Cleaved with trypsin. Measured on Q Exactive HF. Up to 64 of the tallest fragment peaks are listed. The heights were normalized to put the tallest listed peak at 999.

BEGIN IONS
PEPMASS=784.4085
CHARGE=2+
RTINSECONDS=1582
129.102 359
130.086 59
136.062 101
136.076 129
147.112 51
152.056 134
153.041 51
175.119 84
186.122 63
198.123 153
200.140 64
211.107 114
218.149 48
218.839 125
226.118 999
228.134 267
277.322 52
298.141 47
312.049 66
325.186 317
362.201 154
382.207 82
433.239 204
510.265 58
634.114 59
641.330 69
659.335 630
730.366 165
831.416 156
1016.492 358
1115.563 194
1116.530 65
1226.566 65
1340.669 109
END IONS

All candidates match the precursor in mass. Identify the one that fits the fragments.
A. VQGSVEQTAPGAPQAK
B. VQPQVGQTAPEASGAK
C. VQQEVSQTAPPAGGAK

Answer B: VQPQVGQTAPEASGAK. Matched b and y ions by option: 4 for A, 12 for B and 4 for C.

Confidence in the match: 99%
Identified fragments:
129.10  y1-H2O
130.09  y1-NH3
147.11  y1
198.12  internal QP-CO
200.14  a2
211.11  b2-NH3
218.15  y2
226.12  internal QP
228.13  b2
298.14  internal APE
325.19  b3
362.20  y4
382.21  internal PQVG
433.24  y5
510.27  internal PQVGQ
641.33  y7-H2O
659.34  y7
730.37  y8
831.42  y9
1016.49  y11
1115.56  y12
1340.67  y14